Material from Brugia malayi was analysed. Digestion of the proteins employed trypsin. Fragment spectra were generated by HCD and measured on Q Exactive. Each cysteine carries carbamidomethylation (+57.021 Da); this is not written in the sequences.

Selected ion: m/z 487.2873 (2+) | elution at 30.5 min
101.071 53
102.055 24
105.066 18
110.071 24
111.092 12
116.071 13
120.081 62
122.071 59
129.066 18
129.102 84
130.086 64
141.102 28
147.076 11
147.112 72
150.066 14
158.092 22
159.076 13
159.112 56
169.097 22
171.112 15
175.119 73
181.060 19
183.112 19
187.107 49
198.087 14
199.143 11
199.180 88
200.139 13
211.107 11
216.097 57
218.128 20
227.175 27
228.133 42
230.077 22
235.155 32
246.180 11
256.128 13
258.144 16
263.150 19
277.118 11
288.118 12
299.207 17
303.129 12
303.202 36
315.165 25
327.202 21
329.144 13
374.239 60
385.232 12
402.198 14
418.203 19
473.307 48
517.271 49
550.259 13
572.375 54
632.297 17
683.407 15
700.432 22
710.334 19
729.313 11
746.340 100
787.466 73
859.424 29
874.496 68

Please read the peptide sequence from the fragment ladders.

In neutral form, the 2+ precursor at m/z 487.2873 has a mass of 972.560 Da.

We read the y series from the C-terminus, starting from water plus a proton (19.018):
y1 147.112: +128.094 = K
y2 246.180: +99.068 = V
y3 303.202: +57.022 = G
y4 374.239: +71.037 = A
y5 473.307: +99.068 = V
y6 572.375: +99.068 = V
y7 700.432: +128.057 = Q
y8 787.466: +87.034 = S
y9 874.496: +87.030 = S
Interval from the last y ion to the full peptide (MH+): 99.07 = V

b series from the N-terminal end, starting value H+ (1.007):
b2 187.107: +186.100 = maybe S + V; order not shown
b4 402.198: +215.091 = maybe N + T, or Q + S; order not shown

Result: VSSQVVAGVK, 972.560 Da (calculated).

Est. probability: 99%
Fragment annotation: y1+ at 147.112, y2+ at 246.180, y3+ at 303.202, y4+ at 374.239, y5+ at 473.307, y6+ at 572.375, y7+ at 700.432, y8+ at 787.466, y9+ at 874.496, b2+ at 187.107, b4+ at 402.198, y1-H2O+ at 129.102, y1-NH3+ at 130.086, y7-NH3+ at 683.407, y8-H2O++ at 385.232, b2-H2O+ at 169.097, b3-H2O+ at 256.128, a2+ at 159.112, internal VAG at 228.133, internal SSQ at 303.129, internal SQV at 315.165, internal QVV at 327.202, immonium Q at 101.071